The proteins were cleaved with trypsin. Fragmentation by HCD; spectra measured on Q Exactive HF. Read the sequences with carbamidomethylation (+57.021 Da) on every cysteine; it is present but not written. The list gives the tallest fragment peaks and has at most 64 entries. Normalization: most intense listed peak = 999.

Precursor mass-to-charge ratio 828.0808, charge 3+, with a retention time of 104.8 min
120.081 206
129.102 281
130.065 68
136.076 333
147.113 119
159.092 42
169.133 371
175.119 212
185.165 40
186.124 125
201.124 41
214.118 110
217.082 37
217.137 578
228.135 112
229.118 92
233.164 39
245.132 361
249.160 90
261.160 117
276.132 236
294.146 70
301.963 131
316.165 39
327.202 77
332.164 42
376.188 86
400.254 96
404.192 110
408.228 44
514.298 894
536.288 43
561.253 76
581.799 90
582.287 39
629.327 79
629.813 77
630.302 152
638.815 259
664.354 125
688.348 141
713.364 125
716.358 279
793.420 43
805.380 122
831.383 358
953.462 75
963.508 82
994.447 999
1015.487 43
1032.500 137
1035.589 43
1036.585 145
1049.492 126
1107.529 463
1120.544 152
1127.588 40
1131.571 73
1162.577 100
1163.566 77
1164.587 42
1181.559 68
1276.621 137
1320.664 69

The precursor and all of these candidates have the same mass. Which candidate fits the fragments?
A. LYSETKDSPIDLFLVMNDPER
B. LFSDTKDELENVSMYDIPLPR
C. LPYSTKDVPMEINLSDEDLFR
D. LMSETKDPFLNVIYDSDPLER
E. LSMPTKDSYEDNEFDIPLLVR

Choice D, LMSETKDPFLNVIYDSDPLER. For the b and y ions, the match counts are 2 for A, 5 for B, 1 for C, 16 for D and 3 for E.

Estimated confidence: firm
Assigned peaks: 120.081 [imm(F)], 136.076 [imm(Y)], 175.119 [y1], 186.124 [internal-NV-CO], 214.118 [internal-NV], 217.082 [internal-SE], 217.137 [a2], 228.135 [internal-LN], 233.164 [internal-FL-CO], 245.132 [b2], 261.160 [internal-FL], 327.202 [internal-LNV], 332.164 [b3], 514.298 [y4], 581.799 [b10 2+], 629.327 [y5], 629.813 [b11-H2O 2+], 630.302 [b11-NH3 2+], 638.815 [b11 2+], 688.348 [b12 2+], 716.358 [y6], 805.380 [b7], 831.383 [y7], 994.447 [y8], 1049.492 [b9], 1107.529 [y9], 1162.577 [b10], 1276.621 [b11]